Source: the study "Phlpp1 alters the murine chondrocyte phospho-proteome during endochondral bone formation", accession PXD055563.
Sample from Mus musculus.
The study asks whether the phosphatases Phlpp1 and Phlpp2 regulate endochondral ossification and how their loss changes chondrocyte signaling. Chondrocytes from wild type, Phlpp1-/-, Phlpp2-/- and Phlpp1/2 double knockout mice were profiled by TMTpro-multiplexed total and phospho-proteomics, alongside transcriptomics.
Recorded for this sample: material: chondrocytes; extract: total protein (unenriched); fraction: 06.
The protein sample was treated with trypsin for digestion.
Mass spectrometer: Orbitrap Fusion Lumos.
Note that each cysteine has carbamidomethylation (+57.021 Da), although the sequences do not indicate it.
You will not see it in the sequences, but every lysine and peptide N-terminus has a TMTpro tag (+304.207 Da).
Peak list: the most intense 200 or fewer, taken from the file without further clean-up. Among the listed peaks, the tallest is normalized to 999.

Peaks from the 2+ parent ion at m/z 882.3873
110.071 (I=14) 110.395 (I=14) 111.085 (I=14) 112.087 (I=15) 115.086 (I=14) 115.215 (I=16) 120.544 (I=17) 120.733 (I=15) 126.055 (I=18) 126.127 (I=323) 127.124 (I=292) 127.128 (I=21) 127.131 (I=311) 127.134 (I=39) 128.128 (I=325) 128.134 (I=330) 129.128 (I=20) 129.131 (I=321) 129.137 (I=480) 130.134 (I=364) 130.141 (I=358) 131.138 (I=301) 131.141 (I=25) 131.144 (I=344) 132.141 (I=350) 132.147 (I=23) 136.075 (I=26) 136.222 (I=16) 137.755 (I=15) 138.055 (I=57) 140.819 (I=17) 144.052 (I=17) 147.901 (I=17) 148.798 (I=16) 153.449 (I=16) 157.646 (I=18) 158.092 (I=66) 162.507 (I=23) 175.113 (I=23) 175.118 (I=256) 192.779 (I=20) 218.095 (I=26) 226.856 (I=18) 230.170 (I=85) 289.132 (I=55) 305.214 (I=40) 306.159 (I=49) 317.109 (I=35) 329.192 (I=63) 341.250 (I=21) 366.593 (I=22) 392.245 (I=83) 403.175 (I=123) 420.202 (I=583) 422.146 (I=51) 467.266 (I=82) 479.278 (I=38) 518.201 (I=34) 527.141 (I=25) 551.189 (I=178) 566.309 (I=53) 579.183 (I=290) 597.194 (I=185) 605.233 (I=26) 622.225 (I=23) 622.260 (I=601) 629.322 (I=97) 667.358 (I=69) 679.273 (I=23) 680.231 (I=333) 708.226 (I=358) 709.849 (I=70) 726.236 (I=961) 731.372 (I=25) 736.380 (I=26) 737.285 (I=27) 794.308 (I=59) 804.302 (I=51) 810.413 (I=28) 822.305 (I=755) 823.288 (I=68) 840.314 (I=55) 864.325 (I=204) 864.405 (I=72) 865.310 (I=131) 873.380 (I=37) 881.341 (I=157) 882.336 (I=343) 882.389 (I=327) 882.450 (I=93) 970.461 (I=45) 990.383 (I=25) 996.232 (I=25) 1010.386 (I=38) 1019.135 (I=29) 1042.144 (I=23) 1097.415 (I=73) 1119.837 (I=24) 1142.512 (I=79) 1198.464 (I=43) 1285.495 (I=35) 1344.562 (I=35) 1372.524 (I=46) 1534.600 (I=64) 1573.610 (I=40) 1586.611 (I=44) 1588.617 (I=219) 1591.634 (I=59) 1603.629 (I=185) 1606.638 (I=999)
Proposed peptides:
#1 SSSTSESGDSDNMR	0.99
Mods: only the fixed ones
Precursor error: +0.0 ppm
Explained intensity: 51%
Backbone bonds with an ion: 11 of 13
Taxon: Mus musculus
Measured neutral mass: 1762.760 Da
Matched peaks:
y(5): 622.260
y(3): 420.202
reporter ion: 129.137
reporter ion: 130.134
reporter ion: 130.141
reporter ion: 132.141
reporter ion: 131.144
reporter ion: 128.134
parent(2+): 882.389
reporter ion: 128.128
reporter ion: 126.127
reporter ion: 129.131
reporter ion: 127.131
reporter ion: 131.138
reporter ion: 127.124
y(1): 175.118
y(3)-NH3: 403.175
b(1): 392.245
b(9): 1142.512
y(10): 1097.415
b(4): 667.358
y(1)-NH3: 158.092
y(7): 794.308
y(2)-NH3: 289.132
b(3): 566.309
y(2): 306.159
y(13): 1372.524
b(7): 970.461
y(11): 1198.464
tag ion: 305.214
reporter ion: 127.134
b(2): 479.278
y(9): 1010.386
parent-H2O(2+): 873.380
int SDN: 317.109
y(12): 1285.495
b(11): 1344.562
y(4)-NH3: 518.201
y(6): 737.285
b(5)-H2O: 736.380
y(5)-NH3: 605.233
reporter ion: 131.141
reporter ion: 132.147
reporter ion: 127.128
reporter ion: 129.128
imm(R-NH3): 112.087